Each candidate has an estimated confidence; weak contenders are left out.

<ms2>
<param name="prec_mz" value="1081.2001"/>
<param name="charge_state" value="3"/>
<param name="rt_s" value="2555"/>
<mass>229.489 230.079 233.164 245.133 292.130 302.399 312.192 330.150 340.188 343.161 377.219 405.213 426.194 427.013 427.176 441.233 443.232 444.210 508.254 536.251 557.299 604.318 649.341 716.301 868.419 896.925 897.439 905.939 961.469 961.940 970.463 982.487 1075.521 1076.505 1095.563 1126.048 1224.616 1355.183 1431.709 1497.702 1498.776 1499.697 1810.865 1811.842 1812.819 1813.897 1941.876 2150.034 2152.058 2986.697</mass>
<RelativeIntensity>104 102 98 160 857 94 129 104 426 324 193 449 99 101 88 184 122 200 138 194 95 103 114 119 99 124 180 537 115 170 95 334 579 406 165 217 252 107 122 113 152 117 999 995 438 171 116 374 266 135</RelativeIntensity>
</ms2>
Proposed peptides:
* SGFIMLNDITPLEPSEC(cam)IEINFEETSKK 90%
Elemental formula: C142H225N33O49S2 | Error: +6.6 ppm | Share of listed intensity explained: 61% | Backbone bonds with an ion: 11 of 27 | Order taken from the database: S1-F3, N7-I9, P11-L12, P14-I18, N21-K28
Matched peaks:
int. ND 230.079
int. IM 245.133
b3 292.130
int. ITP 312.192
int. PLE 340.188
int. LND 343.161
a4 377.219
b4 405.213
int. TPLE 441.233
int. NDIT 444.210
b5 536.251
b6 649.341
y15-18^2+ 896.925
y15^2+ 905.939
y16-17^2+ 961.940
y16^2+ 970.463
y8 982.487
y18^2+ 1075.521
y9 1095.563
y19^2+ 1126.048
y10 1224.616
b13 1431.709
y15 1810.865
y18 2150.034

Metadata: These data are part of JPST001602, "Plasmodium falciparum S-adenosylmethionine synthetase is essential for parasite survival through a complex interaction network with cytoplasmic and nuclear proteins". The sample: organism: Plasmodium falciparum; strain: NF54; extract: streptavidin pull-down of biotinylated proteins; method: nanoLC-MS/MS Orbitrap Exploris 480 DDA positive mode. Digestion: trypsin. Fragmentation was done with HCD.